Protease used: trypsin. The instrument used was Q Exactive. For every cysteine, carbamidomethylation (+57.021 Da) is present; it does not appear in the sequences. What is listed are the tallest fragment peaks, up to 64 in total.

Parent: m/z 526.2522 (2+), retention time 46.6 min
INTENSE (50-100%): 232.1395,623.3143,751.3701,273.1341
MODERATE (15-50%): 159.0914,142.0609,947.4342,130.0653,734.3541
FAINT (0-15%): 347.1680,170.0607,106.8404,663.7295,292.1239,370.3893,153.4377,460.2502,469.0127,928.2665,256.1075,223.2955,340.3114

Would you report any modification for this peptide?
No modification to report.

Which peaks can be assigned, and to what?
{"159.09": "immonium W", "232.14": "y2", "273.13": "a2", "347.17": "y3", "460.25": "y4", "623.31": "y5", "751.37": "y6"}

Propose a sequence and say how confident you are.
NWQYLDGR (firm)